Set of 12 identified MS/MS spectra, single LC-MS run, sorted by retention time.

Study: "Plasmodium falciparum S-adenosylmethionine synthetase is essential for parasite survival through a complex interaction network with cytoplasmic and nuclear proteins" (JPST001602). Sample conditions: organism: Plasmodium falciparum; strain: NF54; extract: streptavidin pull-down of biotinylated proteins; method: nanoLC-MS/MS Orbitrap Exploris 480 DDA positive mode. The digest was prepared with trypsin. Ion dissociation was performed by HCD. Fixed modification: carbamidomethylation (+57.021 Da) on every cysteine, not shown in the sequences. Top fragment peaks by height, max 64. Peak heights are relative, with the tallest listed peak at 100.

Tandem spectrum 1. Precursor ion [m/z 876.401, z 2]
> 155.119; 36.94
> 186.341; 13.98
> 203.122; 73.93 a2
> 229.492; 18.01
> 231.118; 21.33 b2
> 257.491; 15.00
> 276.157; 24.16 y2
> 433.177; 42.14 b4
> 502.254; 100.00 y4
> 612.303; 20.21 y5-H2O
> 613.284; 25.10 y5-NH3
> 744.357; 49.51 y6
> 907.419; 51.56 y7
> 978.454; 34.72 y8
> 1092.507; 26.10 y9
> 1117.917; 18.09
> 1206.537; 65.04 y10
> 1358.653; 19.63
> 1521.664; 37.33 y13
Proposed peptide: VMSDINNAYNQPEEK
Certainty: 0.99
Explained intensity: 82%; Cleavages seen: 9 of 14; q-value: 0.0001; Measured neutral mass: 1750.787 Da

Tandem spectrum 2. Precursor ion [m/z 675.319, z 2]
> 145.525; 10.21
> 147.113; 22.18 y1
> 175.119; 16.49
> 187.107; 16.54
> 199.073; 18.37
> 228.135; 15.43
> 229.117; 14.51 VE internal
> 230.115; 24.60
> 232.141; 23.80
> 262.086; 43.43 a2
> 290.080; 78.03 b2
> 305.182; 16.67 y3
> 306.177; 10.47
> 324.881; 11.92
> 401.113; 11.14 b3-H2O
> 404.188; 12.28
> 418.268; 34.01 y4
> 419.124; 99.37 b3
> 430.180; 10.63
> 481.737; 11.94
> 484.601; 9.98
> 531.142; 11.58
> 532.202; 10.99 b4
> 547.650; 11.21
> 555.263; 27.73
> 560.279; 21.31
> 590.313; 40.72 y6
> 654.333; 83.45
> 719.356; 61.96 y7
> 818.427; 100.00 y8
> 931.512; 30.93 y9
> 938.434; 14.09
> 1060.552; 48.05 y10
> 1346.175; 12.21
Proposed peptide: CEEIVEGDIGTK
Certainty: 0.99
Explained intensity: 62%; Cleavages seen: 8 of 11; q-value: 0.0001; Measured neutral mass: 1348.623 Da

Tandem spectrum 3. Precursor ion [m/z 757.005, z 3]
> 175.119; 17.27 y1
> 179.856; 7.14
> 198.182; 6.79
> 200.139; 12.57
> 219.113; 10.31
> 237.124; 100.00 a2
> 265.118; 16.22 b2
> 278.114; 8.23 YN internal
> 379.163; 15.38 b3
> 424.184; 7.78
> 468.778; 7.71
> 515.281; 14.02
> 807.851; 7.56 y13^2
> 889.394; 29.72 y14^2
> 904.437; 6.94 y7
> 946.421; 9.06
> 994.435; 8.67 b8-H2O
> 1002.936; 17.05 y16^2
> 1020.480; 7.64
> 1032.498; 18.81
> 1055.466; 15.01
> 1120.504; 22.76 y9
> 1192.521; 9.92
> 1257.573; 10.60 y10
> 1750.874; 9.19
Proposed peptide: TYNIYNNEHTDQCNDVIR
Certainty: 0.90
Explained intensity: 66%; Cleavages seen: 8 of 17; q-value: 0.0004; Measured neutral mass: 2267.993 Da

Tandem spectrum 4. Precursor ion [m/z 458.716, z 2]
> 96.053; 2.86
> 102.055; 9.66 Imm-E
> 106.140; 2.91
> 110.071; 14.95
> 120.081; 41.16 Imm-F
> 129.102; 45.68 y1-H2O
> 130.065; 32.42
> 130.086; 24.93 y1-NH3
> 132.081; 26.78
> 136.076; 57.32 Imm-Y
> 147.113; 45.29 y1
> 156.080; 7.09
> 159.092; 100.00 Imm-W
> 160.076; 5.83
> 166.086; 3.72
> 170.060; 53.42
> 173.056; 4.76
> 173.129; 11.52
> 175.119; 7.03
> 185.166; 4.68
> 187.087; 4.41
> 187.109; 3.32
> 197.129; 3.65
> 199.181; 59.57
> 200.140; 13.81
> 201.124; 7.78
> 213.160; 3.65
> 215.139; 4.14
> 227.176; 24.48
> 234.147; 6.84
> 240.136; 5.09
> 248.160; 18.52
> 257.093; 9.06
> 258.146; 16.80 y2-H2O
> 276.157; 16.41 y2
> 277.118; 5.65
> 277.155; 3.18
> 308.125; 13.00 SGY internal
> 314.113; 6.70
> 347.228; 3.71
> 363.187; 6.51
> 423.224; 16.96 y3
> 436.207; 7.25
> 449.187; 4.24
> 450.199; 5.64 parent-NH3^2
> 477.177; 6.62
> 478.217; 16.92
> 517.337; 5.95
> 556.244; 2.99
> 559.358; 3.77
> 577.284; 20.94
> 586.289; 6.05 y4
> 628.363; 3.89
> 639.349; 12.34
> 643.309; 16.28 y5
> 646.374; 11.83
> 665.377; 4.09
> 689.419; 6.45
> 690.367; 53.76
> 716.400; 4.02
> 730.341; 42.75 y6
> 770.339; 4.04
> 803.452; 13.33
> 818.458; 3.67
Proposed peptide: WSGYFEK
Certainty: 0.99
Explained intensity: 45%; Cleavages seen: 6 of 6; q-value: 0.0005; Measured neutral mass: 915.417 Da

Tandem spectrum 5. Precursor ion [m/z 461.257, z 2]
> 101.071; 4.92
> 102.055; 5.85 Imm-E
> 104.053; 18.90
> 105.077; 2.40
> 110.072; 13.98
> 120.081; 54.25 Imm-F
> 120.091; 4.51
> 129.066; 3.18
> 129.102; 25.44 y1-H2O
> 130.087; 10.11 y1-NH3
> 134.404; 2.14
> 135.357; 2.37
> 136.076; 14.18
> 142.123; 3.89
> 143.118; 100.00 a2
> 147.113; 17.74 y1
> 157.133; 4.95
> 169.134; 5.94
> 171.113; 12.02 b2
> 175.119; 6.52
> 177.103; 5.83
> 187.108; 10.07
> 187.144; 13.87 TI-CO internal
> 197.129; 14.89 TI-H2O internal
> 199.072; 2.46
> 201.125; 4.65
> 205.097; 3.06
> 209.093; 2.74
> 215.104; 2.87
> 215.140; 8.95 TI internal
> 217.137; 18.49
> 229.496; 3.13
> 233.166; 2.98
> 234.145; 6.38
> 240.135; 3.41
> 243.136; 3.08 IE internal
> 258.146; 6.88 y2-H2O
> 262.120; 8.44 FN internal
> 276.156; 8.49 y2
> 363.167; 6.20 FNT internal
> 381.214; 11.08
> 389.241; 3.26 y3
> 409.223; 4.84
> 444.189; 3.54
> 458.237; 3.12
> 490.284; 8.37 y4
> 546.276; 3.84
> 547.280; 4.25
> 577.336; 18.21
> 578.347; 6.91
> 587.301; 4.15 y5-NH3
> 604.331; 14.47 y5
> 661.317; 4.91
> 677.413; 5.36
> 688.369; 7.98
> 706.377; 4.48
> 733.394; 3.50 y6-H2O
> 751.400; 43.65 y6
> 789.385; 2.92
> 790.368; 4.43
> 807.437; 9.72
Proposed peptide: GIFNTIEK
Certainty: 0.99
Explained intensity: 60%; Cleavages seen: 6 of 7; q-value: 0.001; Measured neutral mass: 920.499 Da

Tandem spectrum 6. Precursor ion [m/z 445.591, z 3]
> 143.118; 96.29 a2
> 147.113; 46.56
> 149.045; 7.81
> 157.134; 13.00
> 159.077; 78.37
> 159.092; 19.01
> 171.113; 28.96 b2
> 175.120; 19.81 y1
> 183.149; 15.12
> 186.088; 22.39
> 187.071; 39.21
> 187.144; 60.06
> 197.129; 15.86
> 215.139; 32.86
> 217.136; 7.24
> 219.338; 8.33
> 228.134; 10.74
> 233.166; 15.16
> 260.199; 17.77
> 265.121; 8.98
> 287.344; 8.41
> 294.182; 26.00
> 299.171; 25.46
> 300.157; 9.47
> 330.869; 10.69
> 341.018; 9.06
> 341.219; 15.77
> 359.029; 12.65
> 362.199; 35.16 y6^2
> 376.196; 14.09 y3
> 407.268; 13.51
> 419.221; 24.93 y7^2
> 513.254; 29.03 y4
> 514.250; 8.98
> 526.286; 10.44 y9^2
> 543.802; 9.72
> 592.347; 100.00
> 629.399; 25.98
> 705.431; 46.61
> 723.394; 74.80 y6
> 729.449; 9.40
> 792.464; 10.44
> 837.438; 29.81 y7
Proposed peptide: GLLTINPLHSNR
Certainty: 0.99
Explained intensity: 32%; Cleavages seen: 7 of 11; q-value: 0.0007; Measured neutral mass: 1333.751 Da

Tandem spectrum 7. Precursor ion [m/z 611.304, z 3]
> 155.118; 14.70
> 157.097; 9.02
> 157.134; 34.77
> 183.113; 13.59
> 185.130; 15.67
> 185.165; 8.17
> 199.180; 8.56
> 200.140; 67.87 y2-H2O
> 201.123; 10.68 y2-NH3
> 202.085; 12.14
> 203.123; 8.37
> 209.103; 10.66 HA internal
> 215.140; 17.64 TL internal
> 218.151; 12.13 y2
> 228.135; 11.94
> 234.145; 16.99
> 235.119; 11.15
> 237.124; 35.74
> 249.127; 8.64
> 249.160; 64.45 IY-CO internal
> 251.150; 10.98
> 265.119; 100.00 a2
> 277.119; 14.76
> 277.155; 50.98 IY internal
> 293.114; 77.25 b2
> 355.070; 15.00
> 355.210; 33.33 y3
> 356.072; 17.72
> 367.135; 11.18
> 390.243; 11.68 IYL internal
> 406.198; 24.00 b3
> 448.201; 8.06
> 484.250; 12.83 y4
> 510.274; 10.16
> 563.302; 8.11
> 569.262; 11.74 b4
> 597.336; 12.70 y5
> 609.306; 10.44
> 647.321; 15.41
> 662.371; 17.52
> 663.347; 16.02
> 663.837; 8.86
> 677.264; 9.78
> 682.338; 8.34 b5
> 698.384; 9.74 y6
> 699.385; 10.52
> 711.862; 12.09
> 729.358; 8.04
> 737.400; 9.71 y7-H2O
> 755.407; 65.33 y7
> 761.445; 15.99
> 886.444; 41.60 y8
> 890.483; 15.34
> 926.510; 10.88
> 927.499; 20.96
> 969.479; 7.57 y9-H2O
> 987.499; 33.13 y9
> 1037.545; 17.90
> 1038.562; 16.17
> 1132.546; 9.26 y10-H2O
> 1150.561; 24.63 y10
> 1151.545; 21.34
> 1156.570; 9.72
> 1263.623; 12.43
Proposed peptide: YEIYLYTMGTLEHAK
Certainty: 0.99
Explained intensity: 57%; Cleavages seen: 12 of 14; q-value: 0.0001; Measured neutral mass: 1830.890 Da
Probably co-isolated: AIFEVVELSSK (2+, m/z 611.34): 185.130 (b2); 234.145 (y2); 563.302 (y5); 662.371 (y6); 761.445 (y7); 890.483 (y8)

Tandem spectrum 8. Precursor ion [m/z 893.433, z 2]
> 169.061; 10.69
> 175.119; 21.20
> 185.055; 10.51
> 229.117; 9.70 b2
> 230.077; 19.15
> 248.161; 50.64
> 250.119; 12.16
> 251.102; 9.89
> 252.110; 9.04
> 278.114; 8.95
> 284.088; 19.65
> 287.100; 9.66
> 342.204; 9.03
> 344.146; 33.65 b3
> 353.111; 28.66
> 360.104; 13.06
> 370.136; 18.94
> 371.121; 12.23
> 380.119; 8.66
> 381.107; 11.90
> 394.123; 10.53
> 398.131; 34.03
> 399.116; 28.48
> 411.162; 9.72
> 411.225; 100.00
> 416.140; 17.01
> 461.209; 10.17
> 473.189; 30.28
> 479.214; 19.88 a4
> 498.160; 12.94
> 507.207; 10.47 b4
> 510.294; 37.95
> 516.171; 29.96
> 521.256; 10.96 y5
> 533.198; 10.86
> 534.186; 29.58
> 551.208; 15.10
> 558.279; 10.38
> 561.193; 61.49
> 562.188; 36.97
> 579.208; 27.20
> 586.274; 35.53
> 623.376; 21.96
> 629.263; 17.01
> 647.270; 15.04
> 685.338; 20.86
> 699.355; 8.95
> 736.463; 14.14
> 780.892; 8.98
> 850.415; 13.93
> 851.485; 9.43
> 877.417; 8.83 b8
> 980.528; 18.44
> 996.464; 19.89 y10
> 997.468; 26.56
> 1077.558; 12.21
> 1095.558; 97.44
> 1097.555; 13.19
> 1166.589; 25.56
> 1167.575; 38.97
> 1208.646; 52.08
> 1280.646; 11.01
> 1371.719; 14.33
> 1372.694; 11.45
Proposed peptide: IDDYIGISMSGITSDAK
Certainty: 0.90
Explained intensity: 8%; Cleavages seen: 6 of 16; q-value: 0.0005; Measured neutral mass: 1784.851 Da

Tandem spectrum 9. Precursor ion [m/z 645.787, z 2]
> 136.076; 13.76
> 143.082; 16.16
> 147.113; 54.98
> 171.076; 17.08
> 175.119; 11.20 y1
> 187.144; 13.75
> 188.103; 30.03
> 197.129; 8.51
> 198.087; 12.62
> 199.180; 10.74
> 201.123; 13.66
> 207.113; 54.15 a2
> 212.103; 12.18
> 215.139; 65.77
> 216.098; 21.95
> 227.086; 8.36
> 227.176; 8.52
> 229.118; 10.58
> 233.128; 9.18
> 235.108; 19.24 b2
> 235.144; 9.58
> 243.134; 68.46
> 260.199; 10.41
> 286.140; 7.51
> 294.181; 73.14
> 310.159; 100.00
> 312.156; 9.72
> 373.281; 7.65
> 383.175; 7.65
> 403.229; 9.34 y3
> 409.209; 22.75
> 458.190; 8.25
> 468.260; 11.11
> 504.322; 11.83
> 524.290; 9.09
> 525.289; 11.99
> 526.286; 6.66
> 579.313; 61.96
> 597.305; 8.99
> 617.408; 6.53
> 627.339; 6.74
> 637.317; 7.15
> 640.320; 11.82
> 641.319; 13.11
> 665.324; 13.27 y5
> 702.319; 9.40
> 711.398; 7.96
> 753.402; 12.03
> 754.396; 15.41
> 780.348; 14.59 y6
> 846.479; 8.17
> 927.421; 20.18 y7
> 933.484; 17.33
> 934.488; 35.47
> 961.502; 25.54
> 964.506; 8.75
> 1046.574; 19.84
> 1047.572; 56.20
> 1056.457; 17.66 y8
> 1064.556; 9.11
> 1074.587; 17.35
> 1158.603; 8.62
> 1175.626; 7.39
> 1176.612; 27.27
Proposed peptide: SFEFDFDIDR
Certainty: 0.90
Explained intensity: 13%; Cleavages seen: 6 of 9; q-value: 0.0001; Measured neutral mass: 1289.559 Da

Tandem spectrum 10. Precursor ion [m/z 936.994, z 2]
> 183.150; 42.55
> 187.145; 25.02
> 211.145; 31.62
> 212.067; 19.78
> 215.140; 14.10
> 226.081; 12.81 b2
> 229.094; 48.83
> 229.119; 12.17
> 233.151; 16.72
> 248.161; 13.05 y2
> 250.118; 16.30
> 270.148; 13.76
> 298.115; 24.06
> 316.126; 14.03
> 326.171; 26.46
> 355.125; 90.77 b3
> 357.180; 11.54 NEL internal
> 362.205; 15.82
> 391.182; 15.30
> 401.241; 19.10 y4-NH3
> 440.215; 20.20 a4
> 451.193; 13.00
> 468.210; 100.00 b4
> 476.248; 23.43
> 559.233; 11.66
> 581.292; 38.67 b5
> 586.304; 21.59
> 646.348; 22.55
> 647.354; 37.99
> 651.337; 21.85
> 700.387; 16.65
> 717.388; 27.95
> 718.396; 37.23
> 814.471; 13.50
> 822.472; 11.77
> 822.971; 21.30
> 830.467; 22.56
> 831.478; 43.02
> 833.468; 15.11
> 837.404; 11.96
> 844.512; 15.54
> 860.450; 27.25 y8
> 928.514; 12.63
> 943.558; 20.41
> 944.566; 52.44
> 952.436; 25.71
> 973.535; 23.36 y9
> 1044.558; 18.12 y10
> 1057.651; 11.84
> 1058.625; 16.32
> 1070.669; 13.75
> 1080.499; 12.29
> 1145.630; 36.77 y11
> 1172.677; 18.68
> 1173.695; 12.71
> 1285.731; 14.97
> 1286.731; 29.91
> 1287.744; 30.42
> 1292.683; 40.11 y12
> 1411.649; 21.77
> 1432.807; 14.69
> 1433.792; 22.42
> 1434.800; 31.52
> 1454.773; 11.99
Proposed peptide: (-17.03)-QNELLFTAINVNDAVTK
Certainty: 0.99
Explained intensity: 29%; Cleavages seen: 9 of 16; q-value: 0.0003; Measured neutral mass: 1871.973 Da
Probably co-isolated: IDPLFNNIIIAGINSQK (2+, m/z 935.53): 229.119 (b2); 326.171 (b3); 362.205 (y3); 476.248 (y4); 646.348 (y6); 717.388 (y7); 943.558 (y9)

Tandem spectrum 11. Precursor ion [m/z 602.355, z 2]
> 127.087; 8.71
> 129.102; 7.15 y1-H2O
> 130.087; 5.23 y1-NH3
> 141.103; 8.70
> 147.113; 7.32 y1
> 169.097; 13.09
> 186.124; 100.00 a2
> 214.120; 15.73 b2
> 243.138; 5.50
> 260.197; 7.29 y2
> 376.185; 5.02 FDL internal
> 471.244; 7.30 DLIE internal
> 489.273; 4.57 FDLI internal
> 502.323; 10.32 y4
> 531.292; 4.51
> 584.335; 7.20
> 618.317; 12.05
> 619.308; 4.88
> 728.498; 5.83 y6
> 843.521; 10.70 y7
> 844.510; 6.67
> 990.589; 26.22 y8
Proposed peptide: NVFDLIEIIK
Certainty: 0.99
Explained intensity: 75%; Cleavages seen: 6 of 9; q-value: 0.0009; Measured neutral mass: 1202.695 Da

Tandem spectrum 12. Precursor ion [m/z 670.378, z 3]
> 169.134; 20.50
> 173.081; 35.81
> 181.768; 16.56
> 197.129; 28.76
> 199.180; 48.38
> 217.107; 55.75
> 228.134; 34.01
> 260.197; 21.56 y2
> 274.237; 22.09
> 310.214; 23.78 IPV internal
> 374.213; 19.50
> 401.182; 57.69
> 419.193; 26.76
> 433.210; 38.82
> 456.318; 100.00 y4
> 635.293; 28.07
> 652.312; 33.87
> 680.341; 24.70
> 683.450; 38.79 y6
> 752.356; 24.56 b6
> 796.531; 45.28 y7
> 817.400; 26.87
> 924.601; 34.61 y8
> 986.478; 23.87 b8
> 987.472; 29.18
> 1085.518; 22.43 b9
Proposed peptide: KVDFFDSFVQLNIPVLK
Certainty: 0.90
Explained intensity: 38%; Cleavages seen: 7 of 16; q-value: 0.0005; Measured neutral mass: 2008.112 Da